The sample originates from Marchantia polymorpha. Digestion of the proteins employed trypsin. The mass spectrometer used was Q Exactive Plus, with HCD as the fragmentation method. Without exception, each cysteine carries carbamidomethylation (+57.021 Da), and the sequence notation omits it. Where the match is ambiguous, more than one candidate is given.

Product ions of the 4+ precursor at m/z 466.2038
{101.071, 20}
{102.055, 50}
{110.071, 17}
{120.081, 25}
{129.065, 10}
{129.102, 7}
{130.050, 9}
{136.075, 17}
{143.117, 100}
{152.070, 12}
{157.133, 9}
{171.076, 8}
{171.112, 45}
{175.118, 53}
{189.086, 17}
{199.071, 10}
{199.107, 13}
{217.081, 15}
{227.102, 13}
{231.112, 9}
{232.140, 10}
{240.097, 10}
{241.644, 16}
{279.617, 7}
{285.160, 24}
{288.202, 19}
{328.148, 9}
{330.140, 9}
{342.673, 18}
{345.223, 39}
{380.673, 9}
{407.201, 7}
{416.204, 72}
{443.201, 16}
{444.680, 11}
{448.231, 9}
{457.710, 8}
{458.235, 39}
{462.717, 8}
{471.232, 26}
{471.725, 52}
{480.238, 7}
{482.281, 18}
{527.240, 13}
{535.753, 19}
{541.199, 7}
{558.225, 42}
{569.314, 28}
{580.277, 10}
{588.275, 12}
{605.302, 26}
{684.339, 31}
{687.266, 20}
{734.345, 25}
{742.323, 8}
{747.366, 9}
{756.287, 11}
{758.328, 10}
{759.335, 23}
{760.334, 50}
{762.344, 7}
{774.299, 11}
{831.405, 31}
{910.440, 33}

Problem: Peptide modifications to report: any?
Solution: No.

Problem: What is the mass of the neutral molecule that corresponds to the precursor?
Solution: Subtract 1.00728 from the m/z and multiply the result by 4: 1860.786 Da.

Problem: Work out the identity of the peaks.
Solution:
y1	175.118
y2	288.202
y3	345.223
y4	482.281
y4²⁺	241.644
y5	569.314
y5²⁺	285.160
y6	684.339
y6²⁺	342.673
y7	831.405
y7²⁺	416.204
y8²⁺	480.238
y10²⁺	588.275
b4	443.201
b5	558.225
b5²⁺	279.617
b6	687.266
b7	774.299
y7-H2O²⁺	407.201
y8-H2O²⁺	471.232
y8-NH3²⁺	471.725
y9-H2O²⁺	535.753
y13-H2O²⁺	758.328
b5-NH3	541.199
b7-H2O	756.287
int GL-CO	143.117
int GL	171.112
int ES-CO	189.086
int ES-H2O	199.071
int ES	217.081
Imm-Q	101.071
Imm-E	102.055
Imm-H	110.071
Imm-F	120.081

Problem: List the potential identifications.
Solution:
  DGRNDESEQFDSHGLR - 0.90